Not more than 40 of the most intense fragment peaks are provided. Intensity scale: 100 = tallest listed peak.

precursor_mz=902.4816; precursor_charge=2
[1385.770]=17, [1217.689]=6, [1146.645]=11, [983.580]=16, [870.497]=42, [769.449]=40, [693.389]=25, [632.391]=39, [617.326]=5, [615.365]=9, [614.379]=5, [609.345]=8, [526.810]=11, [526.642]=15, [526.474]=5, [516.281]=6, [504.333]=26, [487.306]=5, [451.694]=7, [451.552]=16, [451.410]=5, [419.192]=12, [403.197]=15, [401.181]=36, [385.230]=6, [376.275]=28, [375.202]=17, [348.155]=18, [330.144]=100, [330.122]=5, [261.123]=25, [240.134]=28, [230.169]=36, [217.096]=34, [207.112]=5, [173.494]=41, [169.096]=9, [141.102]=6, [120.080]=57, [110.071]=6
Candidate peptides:
1. [Acetyl]-AFSAPAAYLTHQQK[TMT6plex] (99%)
Modified residues: acetylation on the N-terminus and a TMT 6/10/11-plex tag on K14
Chemical formula: C80[13C]4H127N20[15N]O23
Calculated monoisotopic mass: 1802.9518 Da
Precursor mass error: -1.8 ppm
Intensity explained: 79%
Bonds covered: 11 of 13
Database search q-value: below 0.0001
Neutral mass: 1802.949 Da
Peaks accounted for: immonium H 110.071; immonium F 120.080; int(AP-CO) 141.102; int(AP) 169.096; intact tag 230.169; int(APA) 240.134; b2 261.123; b3-H2O 330.144; b3 348.155; y1 376.275; b4-H2O 401.181; int(FSAP) 403.197; b4 419.192; y2-NH3 487.306; y2 504.333; int(PAAYL) 516.281; y8++ 609.345; y3-H2O 614.379; y3-NH3 615.365; int(PAAYLT) 617.326; y3 632.391; y10++ 693.389; y4 769.449; y5 870.497; y6 983.580; y7 1146.645; y8 1217.689; y10 1385.770

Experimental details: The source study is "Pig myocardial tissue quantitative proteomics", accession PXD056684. The specimen is from Sus scrofa domesticus. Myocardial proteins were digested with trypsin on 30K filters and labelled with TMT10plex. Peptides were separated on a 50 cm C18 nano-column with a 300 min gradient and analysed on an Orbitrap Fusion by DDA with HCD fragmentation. Experimental condition: strain: Large White; material: myocardial tissue. Protease: trypsin. Spectra from Orbitrap Fusion, fragmentation method HCD.